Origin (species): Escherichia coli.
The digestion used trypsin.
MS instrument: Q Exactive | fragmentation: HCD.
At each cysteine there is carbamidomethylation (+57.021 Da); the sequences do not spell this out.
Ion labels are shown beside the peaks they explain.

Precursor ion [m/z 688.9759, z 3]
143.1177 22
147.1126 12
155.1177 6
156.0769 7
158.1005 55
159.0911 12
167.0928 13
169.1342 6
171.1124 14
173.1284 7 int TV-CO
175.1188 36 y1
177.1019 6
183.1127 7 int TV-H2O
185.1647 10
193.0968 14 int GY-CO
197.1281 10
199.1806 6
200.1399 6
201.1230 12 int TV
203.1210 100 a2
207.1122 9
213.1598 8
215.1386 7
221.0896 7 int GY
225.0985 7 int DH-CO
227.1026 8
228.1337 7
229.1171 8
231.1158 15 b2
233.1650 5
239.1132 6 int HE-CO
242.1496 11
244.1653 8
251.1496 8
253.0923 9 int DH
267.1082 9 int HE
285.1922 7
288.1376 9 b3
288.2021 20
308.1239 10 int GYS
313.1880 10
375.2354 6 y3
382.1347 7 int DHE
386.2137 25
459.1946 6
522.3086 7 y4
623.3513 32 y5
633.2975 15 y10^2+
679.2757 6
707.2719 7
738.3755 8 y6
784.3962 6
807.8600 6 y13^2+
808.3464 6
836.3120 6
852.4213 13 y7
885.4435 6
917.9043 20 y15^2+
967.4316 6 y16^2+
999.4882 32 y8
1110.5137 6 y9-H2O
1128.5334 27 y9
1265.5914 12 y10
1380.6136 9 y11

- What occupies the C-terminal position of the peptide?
  Arginine [R].

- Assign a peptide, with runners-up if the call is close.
  MVGYSFDHEFNDTFTVR [high]

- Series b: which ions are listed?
  b2 and b3.

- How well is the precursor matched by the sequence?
  That is an error of +0.6 ppm, since the calculated m/z is 688.9755.

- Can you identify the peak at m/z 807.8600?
  Ion: y13^2+. m/z: 807.8600. Corresponds to the last 13 residues (SFDHEFNDTFTVR), charge 2+.

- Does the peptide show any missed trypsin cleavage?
  No, none.